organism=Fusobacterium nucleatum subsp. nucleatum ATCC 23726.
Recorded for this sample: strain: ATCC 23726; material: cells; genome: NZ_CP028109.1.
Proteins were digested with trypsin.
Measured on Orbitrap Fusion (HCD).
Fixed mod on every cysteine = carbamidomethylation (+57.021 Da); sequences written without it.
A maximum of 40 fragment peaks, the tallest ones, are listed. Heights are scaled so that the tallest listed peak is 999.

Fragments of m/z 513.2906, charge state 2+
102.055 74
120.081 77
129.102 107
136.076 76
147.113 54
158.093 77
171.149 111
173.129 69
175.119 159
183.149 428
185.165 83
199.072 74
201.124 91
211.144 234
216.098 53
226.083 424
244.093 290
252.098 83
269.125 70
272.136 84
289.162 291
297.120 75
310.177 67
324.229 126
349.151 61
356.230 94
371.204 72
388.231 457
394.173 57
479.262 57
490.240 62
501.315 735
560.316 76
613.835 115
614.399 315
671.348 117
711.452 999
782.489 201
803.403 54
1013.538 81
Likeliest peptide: ENAPIIVGGR
Probability: 50%
Other contenders: ENAPLIVGGR (50%)
Mass alone cannot separate the I and L versions.
Neutral mass: 1024.567 Da
Fragment annotation for the first candidate:
175.12,y1
289.16,y3
388.23,y4
501.32,y5
614.40,y6
711.45,y7
356.23,y7 2+
782.49,y8
244.09,b2
158.09,y1-NH3
272.14,y3-NH3
371.20,y4-NH3
226.08,b2-H2O
297.12,b3-H2O
394.17,b4-H2O
102.06,a1
216.10,a2
183.15,int(PI-CO)
211.14,int(PI)
324.23,int(PII)